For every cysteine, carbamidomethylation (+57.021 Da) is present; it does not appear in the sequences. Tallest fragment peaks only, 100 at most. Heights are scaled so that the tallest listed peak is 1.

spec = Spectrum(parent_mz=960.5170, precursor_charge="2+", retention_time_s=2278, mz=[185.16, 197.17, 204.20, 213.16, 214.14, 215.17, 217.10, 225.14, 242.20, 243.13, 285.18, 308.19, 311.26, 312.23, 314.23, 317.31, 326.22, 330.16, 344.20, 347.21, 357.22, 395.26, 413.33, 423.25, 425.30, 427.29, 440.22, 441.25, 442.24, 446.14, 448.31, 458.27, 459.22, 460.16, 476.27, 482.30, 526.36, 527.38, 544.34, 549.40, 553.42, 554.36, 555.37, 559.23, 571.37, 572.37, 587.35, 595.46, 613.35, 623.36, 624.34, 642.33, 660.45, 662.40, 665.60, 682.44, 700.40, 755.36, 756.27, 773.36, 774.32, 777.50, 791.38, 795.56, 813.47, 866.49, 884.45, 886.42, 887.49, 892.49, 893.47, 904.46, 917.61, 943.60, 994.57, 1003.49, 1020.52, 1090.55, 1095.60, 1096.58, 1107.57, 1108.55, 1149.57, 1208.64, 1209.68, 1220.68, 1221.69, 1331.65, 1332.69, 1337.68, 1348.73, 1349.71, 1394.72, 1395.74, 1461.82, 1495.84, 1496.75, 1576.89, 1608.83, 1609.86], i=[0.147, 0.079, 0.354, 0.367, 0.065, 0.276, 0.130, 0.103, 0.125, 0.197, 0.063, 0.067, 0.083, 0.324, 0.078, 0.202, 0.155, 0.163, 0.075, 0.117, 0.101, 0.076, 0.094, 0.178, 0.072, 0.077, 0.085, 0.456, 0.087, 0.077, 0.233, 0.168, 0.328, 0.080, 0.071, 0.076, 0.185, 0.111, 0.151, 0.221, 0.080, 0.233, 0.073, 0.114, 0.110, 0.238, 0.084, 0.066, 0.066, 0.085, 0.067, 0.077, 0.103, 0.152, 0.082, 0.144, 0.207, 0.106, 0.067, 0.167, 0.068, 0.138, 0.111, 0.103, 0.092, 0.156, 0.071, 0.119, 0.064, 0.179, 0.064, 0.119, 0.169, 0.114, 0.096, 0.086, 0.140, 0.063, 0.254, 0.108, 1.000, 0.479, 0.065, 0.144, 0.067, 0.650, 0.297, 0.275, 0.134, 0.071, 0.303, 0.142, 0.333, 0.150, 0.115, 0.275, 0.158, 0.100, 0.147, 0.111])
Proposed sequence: IVVLTGELTQNEFESIK (very high, 99%)
Modifications: none
Elemental formula: C86H142N20O29
Observed mass: 1919.019 Da
Fragment annotation:
| m/z | ion |
|---|---|
| 185.16 | a2 |
| 213.16 | b2 |
| 242.20 | y2-H2O |
| 312.23 | b3 |
| 347.21 | y3 |
| 425.30 | b4 |
| 458.27 | y4-H2O |
| 459.22 | y4-NH3 |
| 460.16 | y4-NH3 isotope |
| 476.27 | y4 |
| 526.36 | b5 |
| 623.36 | y5 |
| 866.49 | y7 |
| 994.57 | y8 |
| 1095.60 | y9 |
| 1096.58 | y9 isotope |
| 1208.64 | y10 |
| 1209.68 | y10 isotope |
| 1337.68 | y11 |
| 1394.72 | y12 |
| 1395.74 | y12 isotope |
| 1495.84 | y13 |
| 1496.75 | y13 isotope |
| 1608.83 | y14 |
| 1609.86 | y14 isotope |

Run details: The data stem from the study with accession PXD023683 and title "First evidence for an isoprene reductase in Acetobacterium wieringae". Sample conditions: organism: enrichment culture (Acetobacterium wieringae and Comamonas sp.); material: cells; medium: H2/bicarbonate minimal medium; treatment: isoprene; time: 10 days. The protease used was trypsin. The fragmentation method was HCD, and the measurements were made on Orbitrap Fusion Lumos. Fragment masses are of low resolution, good to about 0.5 m/z.